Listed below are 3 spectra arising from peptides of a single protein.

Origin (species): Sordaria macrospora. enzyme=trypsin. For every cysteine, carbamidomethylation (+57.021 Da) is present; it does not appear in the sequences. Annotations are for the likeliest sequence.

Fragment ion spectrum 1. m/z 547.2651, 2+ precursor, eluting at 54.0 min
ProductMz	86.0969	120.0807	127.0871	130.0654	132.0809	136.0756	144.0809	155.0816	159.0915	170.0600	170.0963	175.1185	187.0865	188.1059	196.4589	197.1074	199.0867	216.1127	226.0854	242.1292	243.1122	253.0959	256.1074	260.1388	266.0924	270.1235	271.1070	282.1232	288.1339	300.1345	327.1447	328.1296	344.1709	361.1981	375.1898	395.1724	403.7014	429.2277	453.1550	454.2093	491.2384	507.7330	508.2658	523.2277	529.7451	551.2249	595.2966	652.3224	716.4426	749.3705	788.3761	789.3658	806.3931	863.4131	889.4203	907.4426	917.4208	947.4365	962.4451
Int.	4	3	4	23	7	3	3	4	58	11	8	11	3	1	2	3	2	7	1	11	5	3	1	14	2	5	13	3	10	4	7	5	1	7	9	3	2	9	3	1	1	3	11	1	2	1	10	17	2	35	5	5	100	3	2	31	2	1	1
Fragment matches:
- 175.12: y1
- 361.20: y2
- 508.27: y3
- 595.30: y4
- 652.32: y5
- 749.37: y6
- 375.19: y6^2
- 806.39: y7
- 403.70: y7^2
- 907.44: y8
- 288.13: b2
- 344.17: y2-NH3
- 491.24: y3-NH3
- 788.38: y7-H2O
- 789.37: y7-NH3
- 270.12: b2-H2O
- 327.14: b3-H2O
- 260.14: a2
- 127.09: internal GP-CO
- 155.08: internal GP
- 120.08: Imm-F
- 159.09: Imm-W
Call: WTGPGSFWR (prob. 99%)

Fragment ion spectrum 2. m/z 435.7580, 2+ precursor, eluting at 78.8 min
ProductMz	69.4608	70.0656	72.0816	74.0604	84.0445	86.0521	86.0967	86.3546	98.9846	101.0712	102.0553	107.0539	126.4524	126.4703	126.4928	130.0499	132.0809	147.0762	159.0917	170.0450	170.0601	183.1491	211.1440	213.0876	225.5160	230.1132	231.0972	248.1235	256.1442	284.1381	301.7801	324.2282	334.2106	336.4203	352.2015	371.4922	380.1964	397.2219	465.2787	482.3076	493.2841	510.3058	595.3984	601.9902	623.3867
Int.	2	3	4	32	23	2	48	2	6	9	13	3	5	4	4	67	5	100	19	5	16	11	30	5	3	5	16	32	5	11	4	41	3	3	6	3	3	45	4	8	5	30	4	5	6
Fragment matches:
- 147.08: y1
- 248.12: y2
- 284.14: b2
- 397.22: b3
- 510.31: b4
- 623.39: b5
- 130.05: y1-NH3
- 230.11: y2-H2O
- 231.10: y2-NH3
- 256.14: a2
- 482.31: a4
- 595.40: a5
- 183.15: internal PI-CO
- 211.14: internal PI
- 324.23: internal PII
- 70.07: Imm-P
- 74.06: Imm-T
- 84.04: Imm-Q-NH3
- 86.10: Imm-L/I
- 101.07: Imm-Q
- 159.09: Imm-W
Call: WPIIITQ (prob. 95%)

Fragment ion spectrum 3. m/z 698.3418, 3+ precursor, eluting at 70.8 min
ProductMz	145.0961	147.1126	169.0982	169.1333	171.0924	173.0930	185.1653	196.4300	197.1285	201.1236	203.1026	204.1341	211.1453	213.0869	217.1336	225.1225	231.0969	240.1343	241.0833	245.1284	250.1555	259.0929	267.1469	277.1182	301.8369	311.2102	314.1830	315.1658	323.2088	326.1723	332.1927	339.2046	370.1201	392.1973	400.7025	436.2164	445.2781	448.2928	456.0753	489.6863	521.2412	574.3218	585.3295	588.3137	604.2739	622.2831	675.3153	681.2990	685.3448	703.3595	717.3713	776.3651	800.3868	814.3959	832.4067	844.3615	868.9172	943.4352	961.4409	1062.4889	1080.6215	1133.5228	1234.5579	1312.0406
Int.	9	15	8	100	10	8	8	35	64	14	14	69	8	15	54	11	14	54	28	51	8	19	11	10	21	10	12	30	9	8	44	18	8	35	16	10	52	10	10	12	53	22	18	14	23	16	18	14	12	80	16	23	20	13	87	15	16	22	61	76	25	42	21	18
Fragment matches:
- 147.11: y1
- 204.13: y2
- 332.19: y3
- 445.28: y4
- 574.32: y5
- 703.36: y6
- 832.41: y7
- 961.44: y8
- 1062.49: y9
- 1133.52: y10
- 1234.56: y11
- 240.13: b3
- 339.20: b4
- 314.18: y3-H2O
- 315.17: y3-NH3
- 685.34: y6-H2O
- 814.40: y7-H2O
- 943.44: y8-H2O
- 868.92: y15-H2O^2
- 311.21: a4
- 145.10: internal TA-CO
- 169.10: internal AP
- 169.13: internal PV-CO
- 173.09: internal TA
- 197.13: internal PV
- 203.10: internal ET-CO
- 213.09: internal ET-H2O
- 217.13: internal PF-CO
- 231.10: internal ET
- 241.08: internal EE-H2O
- 245.13: internal PF
- 259.09: internal EE
- 277.12: internal FE
- 392.20: internal PFF
- 521.24: internal PFFE
- 588.31: internal PVPFF
- 622.28: internal PFFET
Call: AAPVPFFETATEEEELQGK (prob. 99%)

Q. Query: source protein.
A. Sugar phosphate phosphatase (SMACR_08203, A0A8S8ZD29).

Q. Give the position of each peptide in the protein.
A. WPIIITQ (27-33), AAPVPFFETATEEEELQGK (302-320), WTGPGSFWR (357-365).

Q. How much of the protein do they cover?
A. Sequence coverage: 35/478 residues, 7%.